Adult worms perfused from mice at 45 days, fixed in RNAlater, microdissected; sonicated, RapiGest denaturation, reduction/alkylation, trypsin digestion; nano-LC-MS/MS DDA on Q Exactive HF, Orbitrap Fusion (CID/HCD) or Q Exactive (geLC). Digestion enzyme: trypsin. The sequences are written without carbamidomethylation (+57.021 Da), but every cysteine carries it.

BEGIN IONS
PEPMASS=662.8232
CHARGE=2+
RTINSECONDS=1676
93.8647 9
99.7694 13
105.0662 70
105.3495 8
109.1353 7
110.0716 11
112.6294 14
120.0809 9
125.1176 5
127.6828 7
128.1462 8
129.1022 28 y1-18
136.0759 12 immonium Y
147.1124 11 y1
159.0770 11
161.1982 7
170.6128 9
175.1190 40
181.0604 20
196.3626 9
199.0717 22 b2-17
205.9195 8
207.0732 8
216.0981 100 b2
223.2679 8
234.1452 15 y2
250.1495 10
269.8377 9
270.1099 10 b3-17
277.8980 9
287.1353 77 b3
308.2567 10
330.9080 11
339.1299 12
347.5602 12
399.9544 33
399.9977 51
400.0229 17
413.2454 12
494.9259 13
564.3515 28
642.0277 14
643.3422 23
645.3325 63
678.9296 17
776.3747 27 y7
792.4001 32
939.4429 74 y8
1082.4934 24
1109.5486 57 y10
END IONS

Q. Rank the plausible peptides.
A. SQAVYNAEEVSK
Certainty: firm, 99%
Also possible: none found

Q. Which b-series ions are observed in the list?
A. b2 and b3.

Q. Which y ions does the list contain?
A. y1, y2, y7, y8 and y10.

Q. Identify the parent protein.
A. FERM domain-containing protein (A0A5K4F1E6), residues 1932 to 1943; it is shared, with other genes numbering 1.

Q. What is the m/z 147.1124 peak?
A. The signal at m/z 147.1124 is annotated y1: the last residue (K), charge 1+.